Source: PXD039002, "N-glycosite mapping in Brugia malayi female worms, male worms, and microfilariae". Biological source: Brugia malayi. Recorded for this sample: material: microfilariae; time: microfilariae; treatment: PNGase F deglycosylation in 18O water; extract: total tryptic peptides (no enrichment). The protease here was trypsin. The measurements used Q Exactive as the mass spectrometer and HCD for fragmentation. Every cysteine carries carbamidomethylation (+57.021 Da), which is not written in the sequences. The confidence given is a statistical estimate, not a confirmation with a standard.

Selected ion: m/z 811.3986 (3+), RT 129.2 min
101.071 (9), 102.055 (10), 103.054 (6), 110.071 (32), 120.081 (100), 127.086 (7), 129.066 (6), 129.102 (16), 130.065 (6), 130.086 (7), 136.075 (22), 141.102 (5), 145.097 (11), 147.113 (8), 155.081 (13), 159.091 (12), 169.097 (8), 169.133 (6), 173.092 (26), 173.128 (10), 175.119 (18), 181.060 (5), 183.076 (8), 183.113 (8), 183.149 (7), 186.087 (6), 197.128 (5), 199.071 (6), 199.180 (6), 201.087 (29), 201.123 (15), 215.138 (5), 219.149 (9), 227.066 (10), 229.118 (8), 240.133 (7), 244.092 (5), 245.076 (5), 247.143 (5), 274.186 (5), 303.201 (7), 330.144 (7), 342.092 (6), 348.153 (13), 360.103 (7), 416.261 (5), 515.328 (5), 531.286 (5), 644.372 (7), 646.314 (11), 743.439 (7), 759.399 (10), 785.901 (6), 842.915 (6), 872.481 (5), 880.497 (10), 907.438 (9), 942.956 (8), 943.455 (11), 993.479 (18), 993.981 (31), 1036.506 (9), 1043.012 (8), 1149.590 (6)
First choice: EAFVTAEDFGQDLEHVEVLQR
Certainty: 99%
Also possible: none in contention
Mods: none
Precursor error: +3.5 ppm
Bonds covered: 12 of 20
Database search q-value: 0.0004
Precursor neutral mass: 2431.174 Da
Fragment assignments:
101.071 9 Q immonium
102.055 10 a1
103.054 6 n/a
110.071 32 H immonium
120.081 100 F immonium
127.086 7 n/a
129.066 6 n/a
129.102 16 n/a
130.065 6 n/a
130.086 7 n/a
136.075 22 n/a
141.102 5 n/a
145.097 11 n/a
147.113 8 n/a
155.081 13 n/a
159.091 12 n/a
169.097 8 n/a
169.133 6 n/a
173.092 26 a2
173.128 10 internal VT-CO
175.119 18 y1
181.060 5 n/a
183.076 8 b2-H2O
183.113 8 internal VT-H2O
183.149 7 n/a
186.087 6 internal GQ
197.128 5 n/a
199.071 6 n/a
199.180 6 n/a
201.087 29 b2
201.123 15 internal VT
215.138 5 n/a
219.149 9 internal FV-CO
227.066 10 internal ED-H2O
229.118 8 internal DL
240.133 7 n/a
244.092 5 internal QD
245.076 5 internal ED
247.143 5 internal FV
274.186 5 n/a
303.201 7 n/a
330.144 7 b3-H2O
342.092 6 n/a
348.153 13 b3
360.103 7 n/a
416.261 5 y3
515.328 5 y4
531.286 5 n/a
644.372 7 y5
646.314 11 n/a
743.439 7 y6
759.399 10 n/a
785.901 6 n/a
842.915 6 y14^2+
872.481 5 n/a
880.497 10 y7
907.438 9 y15^2+
942.956 8 y16^2+
943.455 11 y16^2+ isotope
993.479 18 y17^2+
993.981 31 y17^2+ isotope
1036.506 9 n/a
1043.012 8 y18^2+
1149.590 6 n/a